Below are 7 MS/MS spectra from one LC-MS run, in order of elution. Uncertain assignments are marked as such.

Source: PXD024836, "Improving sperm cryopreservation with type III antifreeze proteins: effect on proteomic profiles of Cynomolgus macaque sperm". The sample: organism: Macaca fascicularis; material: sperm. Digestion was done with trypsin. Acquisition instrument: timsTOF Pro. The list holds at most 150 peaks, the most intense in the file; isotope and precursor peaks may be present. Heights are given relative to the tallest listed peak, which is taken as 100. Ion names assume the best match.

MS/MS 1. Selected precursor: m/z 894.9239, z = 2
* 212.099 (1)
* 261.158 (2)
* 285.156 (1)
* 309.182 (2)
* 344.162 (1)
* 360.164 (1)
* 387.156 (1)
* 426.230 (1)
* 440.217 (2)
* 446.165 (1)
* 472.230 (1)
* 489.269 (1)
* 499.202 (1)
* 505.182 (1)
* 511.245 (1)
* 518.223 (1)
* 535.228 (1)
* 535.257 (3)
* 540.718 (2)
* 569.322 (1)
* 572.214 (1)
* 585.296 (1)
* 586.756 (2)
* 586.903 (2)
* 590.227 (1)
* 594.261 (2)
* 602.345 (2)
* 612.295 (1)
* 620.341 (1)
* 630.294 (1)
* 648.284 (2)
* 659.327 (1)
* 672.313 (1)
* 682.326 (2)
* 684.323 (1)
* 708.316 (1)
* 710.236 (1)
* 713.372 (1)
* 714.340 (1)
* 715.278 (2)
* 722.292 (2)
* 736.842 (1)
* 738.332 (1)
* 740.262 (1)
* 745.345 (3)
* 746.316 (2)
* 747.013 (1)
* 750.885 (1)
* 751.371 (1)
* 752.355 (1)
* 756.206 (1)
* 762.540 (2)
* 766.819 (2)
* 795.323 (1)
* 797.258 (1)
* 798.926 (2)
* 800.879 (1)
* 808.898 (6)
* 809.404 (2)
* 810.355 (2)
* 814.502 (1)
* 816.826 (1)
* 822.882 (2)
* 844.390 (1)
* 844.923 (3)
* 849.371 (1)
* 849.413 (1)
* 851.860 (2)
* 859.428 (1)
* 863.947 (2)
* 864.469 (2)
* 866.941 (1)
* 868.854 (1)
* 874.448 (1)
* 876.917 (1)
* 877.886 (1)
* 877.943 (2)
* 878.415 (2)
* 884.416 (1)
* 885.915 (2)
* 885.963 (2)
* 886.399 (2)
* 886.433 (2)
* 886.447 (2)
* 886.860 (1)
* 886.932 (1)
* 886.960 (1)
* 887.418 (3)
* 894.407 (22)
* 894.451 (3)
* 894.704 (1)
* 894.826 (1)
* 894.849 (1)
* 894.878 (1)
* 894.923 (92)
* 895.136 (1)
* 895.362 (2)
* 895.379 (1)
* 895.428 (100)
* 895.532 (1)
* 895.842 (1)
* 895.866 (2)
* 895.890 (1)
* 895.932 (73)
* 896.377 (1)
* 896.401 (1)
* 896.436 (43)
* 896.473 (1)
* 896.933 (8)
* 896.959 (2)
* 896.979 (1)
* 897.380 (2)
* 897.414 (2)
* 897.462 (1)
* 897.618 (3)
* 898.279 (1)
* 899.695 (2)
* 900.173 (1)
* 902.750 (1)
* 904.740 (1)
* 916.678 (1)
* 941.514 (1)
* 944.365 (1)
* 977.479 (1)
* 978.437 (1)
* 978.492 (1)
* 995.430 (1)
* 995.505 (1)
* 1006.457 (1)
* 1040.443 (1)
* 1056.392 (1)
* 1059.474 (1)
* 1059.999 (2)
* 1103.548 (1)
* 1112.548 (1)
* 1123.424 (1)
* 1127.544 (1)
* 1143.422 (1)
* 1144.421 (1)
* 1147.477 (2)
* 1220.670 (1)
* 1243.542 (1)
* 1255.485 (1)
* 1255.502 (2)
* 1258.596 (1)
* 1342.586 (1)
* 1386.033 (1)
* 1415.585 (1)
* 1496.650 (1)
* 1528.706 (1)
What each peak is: no ion series assigned
Peptide candidates: no reliable match
Precursor neutral mass: 1787.833 Da

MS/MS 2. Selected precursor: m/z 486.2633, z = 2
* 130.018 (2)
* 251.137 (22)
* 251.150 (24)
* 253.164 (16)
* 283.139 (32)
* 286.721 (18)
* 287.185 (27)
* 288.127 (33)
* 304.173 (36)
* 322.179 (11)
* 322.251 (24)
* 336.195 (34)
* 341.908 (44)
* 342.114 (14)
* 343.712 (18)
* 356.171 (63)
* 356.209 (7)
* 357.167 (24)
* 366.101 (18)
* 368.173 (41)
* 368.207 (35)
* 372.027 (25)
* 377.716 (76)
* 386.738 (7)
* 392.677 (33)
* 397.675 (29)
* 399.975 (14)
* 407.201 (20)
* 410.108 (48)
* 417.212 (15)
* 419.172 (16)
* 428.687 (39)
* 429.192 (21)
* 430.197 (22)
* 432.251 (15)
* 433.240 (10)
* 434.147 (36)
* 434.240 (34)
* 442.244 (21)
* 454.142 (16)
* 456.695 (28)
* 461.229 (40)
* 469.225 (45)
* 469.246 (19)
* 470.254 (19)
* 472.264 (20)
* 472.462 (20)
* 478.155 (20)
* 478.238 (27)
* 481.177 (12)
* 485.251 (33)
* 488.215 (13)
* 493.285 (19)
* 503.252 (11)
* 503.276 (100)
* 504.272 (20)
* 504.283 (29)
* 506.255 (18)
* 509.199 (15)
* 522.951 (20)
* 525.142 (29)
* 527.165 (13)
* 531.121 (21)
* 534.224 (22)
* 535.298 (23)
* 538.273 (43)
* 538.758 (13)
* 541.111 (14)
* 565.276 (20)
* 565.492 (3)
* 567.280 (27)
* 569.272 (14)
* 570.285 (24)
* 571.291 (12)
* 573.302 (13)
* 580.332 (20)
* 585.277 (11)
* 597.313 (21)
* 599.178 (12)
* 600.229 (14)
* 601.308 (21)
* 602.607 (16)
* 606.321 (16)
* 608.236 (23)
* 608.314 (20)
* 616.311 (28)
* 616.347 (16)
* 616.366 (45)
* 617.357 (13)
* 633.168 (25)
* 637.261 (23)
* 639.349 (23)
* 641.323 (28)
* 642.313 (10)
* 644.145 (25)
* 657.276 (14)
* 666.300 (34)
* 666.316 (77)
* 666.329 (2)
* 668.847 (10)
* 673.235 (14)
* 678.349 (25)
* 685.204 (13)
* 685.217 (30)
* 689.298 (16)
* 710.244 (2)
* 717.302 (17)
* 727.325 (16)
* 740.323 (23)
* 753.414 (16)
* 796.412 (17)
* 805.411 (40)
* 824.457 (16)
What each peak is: 432.251 y4, 503.276 y5, 616.366 y6, 753.414 y7, 824.457 y8, 356.171 b3, 469.246 b4, 597.313 b6, 368.207 y7-H2O(2+), 504.283 y5 iso1
Peptide candidates:
#1 FAHLAGLDK: 80%
Precursor neutral mass: 970.512 Da

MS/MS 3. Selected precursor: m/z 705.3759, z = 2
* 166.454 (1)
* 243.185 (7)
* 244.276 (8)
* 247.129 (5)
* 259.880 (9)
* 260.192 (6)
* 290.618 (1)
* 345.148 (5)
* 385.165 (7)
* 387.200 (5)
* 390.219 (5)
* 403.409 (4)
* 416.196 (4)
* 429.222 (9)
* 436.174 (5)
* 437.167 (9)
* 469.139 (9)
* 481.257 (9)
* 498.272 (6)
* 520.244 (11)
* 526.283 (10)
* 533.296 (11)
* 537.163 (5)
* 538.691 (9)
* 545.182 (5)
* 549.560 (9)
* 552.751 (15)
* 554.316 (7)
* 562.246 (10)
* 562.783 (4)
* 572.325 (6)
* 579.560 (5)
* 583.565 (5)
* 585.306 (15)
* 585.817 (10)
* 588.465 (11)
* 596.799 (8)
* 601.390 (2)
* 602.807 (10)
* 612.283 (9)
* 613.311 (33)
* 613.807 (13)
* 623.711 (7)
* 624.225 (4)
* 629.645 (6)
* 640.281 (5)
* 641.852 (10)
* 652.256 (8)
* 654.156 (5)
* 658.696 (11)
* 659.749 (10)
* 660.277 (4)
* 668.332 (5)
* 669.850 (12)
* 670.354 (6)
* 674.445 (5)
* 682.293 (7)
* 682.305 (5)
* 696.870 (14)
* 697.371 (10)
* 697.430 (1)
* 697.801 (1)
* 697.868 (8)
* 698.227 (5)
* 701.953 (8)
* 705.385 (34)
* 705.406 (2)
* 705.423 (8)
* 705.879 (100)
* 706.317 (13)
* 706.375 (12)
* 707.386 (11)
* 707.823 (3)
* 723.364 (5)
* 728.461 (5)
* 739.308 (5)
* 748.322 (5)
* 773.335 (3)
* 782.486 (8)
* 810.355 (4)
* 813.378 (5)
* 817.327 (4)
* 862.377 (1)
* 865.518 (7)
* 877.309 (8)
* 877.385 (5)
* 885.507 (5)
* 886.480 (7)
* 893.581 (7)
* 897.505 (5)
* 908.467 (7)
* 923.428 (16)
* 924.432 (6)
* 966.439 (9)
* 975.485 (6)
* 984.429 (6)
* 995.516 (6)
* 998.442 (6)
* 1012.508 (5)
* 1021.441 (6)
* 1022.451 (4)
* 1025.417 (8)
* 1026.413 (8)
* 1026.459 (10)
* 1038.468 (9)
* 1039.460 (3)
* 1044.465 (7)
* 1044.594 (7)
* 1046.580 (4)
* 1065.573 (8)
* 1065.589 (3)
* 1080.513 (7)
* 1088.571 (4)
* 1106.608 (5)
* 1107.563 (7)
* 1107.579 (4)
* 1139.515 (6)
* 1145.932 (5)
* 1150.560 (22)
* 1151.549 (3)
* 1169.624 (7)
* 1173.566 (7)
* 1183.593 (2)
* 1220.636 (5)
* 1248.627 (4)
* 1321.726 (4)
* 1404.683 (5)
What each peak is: 260.192 y2, 728.461 y6, 865.518 y7, 1065.589 y9, 533.296 y9(2+), 613.311 y10(2+), 669.850 y11(2+), 416.196 b4, 682.293 b6, 810.355 b7, 923.428 b8, 1150.560 b10, 696.870 precursor-NH3(2+), 613.807 y10(2+) iso1, 670.354 y11(2+) iso1, 697.371 precursor-NH3(2+) iso1, 697.868 precursor-NH3(2+) iso2, 924.432 b8 iso1
Peptide candidates:
#1 ALC[Carbamidomethyl]AEHQINLIK: 99%
Modified residues: carbamidomethylation on C3 | Chemical formula: C61H104N18O18S | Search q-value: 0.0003 | Precursor neutral mass: 1408.737 Da

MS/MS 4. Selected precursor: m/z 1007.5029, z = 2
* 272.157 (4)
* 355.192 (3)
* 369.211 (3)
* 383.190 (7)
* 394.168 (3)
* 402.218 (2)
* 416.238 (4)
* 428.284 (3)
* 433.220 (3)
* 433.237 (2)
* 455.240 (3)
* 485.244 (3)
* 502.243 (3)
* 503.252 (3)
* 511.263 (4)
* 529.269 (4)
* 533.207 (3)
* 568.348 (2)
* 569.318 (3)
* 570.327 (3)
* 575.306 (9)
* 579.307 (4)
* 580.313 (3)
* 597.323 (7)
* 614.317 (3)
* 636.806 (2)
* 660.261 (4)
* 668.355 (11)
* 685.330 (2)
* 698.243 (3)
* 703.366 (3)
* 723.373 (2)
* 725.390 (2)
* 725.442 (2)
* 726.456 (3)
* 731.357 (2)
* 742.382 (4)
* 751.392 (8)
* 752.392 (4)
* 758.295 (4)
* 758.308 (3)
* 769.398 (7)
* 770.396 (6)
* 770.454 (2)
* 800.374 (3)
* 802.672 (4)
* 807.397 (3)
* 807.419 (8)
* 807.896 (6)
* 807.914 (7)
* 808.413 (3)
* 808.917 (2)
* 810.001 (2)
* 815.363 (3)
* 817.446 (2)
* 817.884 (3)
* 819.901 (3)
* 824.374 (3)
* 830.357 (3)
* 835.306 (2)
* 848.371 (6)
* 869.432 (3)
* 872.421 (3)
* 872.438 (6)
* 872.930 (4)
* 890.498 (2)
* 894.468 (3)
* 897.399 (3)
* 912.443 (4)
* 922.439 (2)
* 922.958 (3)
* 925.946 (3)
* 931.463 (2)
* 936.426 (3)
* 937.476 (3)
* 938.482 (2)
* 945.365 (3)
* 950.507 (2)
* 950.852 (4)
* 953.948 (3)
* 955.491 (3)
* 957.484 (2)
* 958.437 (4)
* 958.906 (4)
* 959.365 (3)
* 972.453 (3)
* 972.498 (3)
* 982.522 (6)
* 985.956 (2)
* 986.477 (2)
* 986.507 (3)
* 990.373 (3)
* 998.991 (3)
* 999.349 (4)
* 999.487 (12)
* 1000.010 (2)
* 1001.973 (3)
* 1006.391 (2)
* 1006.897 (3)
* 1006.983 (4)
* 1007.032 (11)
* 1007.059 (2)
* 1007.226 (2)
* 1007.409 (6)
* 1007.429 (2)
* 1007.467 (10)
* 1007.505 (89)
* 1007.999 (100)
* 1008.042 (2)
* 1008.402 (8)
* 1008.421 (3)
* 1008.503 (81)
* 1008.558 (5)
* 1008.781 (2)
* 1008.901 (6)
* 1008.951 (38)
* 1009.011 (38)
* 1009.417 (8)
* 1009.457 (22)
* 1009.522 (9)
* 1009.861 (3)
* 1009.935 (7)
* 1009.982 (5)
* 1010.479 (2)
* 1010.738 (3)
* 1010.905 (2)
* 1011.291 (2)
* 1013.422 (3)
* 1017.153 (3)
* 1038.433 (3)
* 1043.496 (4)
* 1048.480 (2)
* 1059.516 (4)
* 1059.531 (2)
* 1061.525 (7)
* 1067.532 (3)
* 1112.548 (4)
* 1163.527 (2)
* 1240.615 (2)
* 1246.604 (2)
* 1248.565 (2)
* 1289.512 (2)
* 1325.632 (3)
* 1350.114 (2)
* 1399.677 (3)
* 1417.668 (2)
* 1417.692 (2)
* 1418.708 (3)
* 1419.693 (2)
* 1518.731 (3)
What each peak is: 433.237 y4, 575.306 y6, 703.366 y7, 931.463 y9, 1059.531 y10, 1417.692 y13, 807.419 y15(2+), 922.439 y17(2+), 272.157 b3, 597.323 b6, 668.355 b7, 769.398 b8, 955.491 b9, 614.317 y11-H2O(2+), 1399.677 y13-H2O, 383.190 b4-H2O, 579.307 b6-H2O, 751.392 b8-H2O, 937.476 b9-H2O, 998.991 precursor-NH3(2+), 1007.505 precursor(2+), 369.211 int(PVAT), 752.392 b8-H2O iso1, 770.396 b8 iso1, 807.914 y15(2+) iso1, 808.413 y15(2+) iso2, 808.917 y15(2+) iso3, 938.482 b9-H2O iso1, 1007.999 precursor(2+) iso1, 1418.708 y13 iso1
Peptide candidates:
#1 VATEPVATWQDIQAAGTQK: 90%
Modified residues: none | Chemical formula: C88H140N24O30 | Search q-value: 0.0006 | Precursor neutral mass: 2012.991 Da

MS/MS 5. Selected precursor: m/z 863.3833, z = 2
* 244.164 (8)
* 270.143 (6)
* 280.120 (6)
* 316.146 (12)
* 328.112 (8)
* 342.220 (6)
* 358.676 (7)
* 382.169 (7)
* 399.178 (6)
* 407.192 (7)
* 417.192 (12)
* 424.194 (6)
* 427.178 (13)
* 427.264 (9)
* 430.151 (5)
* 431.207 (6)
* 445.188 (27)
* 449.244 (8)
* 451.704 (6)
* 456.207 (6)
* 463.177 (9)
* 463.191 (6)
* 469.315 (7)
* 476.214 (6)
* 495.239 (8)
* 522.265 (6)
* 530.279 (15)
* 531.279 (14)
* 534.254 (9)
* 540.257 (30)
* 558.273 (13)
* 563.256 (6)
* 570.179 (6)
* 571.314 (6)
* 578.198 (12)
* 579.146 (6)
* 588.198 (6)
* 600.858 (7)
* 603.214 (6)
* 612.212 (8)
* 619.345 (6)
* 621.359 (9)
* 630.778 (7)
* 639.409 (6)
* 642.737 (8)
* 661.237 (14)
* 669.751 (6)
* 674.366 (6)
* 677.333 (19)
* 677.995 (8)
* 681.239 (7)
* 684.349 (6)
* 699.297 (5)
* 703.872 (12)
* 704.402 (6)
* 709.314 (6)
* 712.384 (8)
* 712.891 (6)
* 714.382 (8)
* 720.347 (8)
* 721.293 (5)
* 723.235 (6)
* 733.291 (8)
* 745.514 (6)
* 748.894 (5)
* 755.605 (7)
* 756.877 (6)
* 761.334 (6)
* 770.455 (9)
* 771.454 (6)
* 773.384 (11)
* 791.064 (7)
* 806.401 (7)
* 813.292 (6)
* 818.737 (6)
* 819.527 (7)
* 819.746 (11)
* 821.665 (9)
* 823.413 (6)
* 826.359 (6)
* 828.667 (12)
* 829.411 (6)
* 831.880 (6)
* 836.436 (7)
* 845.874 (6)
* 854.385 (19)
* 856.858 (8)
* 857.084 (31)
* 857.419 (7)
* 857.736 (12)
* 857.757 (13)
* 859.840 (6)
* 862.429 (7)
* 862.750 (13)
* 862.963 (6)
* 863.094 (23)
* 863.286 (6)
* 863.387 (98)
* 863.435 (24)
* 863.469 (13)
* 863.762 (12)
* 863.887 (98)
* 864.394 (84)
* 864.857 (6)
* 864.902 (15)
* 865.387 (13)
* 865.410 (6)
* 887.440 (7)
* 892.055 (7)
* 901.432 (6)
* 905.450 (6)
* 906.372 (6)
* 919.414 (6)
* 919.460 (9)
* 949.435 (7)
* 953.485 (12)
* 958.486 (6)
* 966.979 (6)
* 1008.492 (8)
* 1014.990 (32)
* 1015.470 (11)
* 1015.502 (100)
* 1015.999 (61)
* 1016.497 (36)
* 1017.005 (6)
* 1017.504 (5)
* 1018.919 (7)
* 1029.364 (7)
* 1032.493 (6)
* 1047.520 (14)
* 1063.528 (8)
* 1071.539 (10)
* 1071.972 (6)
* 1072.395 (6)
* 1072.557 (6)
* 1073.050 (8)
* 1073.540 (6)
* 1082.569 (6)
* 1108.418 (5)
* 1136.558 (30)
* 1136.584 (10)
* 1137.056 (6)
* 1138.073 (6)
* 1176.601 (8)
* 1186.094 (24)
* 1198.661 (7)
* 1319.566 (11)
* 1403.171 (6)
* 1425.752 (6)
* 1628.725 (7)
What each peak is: 407.192 y3, 619.345 y5, 919.460 y7, 1047.520 y8, 1628.725 y13, 328.112 b3, 578.198 b5, 1319.566 b11, 661.237 b6-H2O, 854.385 precursor-H2O(2+), 863.387 precursor(2+)
Peptide candidates:
#1 PDDYSTQWNLVMEK: 80%
Precursor neutral mass: 1724.752 Da

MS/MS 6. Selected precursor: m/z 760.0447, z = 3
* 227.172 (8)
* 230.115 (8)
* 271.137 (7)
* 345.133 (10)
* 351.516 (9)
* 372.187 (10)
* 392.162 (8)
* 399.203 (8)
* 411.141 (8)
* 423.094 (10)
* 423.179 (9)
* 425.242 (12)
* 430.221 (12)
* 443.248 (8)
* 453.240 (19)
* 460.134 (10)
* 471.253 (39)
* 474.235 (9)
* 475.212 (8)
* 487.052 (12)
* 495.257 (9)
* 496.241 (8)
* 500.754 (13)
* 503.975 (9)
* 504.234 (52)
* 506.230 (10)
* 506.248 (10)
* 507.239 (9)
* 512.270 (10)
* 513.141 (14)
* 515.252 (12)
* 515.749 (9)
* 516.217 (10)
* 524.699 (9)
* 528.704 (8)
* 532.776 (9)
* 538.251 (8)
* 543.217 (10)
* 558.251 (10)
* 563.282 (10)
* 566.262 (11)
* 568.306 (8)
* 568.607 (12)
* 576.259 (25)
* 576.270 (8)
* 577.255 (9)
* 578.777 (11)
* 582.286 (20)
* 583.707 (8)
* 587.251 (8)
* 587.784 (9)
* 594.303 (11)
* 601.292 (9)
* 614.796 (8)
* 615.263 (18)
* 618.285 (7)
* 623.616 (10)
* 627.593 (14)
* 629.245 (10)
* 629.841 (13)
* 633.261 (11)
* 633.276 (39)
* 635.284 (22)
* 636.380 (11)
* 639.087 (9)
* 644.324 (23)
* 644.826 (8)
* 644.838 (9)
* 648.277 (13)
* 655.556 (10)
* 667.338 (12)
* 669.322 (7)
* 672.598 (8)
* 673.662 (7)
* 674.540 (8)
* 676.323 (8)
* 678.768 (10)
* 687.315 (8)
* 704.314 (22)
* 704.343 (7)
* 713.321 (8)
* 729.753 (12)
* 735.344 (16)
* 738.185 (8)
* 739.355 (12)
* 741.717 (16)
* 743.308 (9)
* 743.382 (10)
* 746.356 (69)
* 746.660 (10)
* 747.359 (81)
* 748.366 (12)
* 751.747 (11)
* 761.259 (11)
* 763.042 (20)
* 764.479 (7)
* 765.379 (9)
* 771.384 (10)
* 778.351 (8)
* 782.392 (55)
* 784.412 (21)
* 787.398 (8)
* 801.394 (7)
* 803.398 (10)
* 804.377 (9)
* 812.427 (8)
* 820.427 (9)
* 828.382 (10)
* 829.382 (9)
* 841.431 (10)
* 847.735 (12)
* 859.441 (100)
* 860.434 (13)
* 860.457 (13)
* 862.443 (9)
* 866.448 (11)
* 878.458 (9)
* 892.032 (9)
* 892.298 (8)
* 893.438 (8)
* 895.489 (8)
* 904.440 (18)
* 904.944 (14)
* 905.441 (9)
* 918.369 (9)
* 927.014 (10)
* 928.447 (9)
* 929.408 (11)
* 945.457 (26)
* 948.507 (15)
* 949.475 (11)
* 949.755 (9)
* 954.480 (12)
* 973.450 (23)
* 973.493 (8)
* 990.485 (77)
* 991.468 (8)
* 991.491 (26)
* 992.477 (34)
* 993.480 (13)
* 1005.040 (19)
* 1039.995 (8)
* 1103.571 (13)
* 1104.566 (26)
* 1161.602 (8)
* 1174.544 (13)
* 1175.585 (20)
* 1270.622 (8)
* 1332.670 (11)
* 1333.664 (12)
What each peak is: 504.234 y4, 633.276 y5, 746.356 y6, 859.441 y7, 430.221 y7(2+), 990.485 y8, 1103.571 y9, 1332.670 y11, 372.187 b4, 471.253 b5, 568.306 b6, 782.392 b8, 945.457 b9, 1174.544 b11, 615.263 y5-H2O, 841.431 y7-H2O, 973.450 y8-NH3, 739.355 y12-H2O(2+), 453.240 b5-H2O, 765.379 b8-NH3, 928.447 b9-NH3, 1270.622 b12-NH3, 271.137 int(VGN), 474.235 int(TQIM), 475.212 int(PDVY), 576.259 int(PDVYT), 704.314 int(PDVYTQ), 747.359 y6 iso1, 748.366 y6 iso2, 991.491 y8 iso1, 1104.566 y9 iso1, 1333.664 y11 iso1
Peptide candidates:
#1 TVGNVPDVYTQIMLLENENK as its M+1 isotope: 99%
Modified residues: none | Chemical formula: C99H161N25O34S | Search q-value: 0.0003 | Precursor neutral mass: 2277.112 Da (M+1 peak)

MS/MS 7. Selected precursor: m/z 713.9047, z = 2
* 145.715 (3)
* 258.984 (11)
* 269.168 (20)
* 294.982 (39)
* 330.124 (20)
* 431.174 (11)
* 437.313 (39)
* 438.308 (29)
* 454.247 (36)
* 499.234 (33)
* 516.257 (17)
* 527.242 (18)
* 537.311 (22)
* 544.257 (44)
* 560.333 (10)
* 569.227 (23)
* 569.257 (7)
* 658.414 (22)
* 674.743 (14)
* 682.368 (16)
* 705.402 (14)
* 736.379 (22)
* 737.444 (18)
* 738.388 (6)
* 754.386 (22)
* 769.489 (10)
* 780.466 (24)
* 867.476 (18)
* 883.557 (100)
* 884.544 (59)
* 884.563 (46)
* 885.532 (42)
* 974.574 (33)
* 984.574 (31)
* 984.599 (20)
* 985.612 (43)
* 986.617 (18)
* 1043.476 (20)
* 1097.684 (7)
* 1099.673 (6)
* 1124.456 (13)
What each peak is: 560.333 y5, 883.557 y8, 984.599 y9, 1097.684 y10, 330.124 b3, 544.257 b5, 754.386 b7, 867.476 b8, 769.489 y7-NH3, 736.379 b7-H2O, 705.402 precursor-NH3(2+), 884.563 y8 iso1
Peptide candidates:
#1 AEELTPLILATQK: 70%
Precursor neutral mass: 1425.795 Da